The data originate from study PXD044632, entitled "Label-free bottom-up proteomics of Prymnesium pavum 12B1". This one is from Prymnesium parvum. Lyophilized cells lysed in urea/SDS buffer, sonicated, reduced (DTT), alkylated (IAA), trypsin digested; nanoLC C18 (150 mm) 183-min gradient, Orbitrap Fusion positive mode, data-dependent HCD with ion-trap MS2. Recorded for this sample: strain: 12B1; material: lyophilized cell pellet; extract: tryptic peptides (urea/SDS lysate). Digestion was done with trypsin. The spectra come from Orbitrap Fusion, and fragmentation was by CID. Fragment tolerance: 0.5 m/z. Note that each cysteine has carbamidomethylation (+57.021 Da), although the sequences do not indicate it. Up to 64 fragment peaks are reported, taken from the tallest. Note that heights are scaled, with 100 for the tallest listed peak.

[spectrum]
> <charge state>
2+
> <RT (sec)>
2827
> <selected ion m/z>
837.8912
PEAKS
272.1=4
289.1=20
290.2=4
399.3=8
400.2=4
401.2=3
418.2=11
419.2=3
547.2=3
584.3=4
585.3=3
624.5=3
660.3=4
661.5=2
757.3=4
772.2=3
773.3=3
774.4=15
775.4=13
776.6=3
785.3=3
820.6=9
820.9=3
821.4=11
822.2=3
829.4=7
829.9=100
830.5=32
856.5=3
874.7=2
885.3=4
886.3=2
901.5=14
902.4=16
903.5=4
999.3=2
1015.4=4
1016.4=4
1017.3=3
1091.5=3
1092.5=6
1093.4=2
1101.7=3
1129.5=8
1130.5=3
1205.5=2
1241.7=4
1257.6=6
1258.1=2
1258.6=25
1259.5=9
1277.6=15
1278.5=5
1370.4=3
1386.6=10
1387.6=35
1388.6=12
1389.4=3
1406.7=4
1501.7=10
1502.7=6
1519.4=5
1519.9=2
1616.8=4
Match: RLEANGMENIEENR (99%)
PTMs: none
Formula: C66H111N23O26S
Calculated mass: 1673.7791 Da
Precursor error: -6.7 ppm
Backbone bonds with an ion: 8 of 13
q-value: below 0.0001
Protein match: Fructose-bisphosphate aldolase (AB1Y20_009812, A0AB34K5M0)
Location: 74-87
Order not shown by the fragments: R1-E3, G6-E8, N13-R14
Assignments:
1387.6,y12-H2O
1258.6,y11-H2O
289.1,y2
774.4,y6
901.5,b8
418.2,y3
1501.7,y13-NH3
1386.6,b12
399.3,b3
1257.6,b11
1502.7,y13-NH3 isotope
1016.4,y8-H2O
584.3,b5
757.3,y6-NH3
1015.4,b9
660.3,y5
272.1,y2-NH3
1091.5,y9
419.2,y3 isotope
1017.3,y8-H2O isotope
547.2,y4
1205.5,y10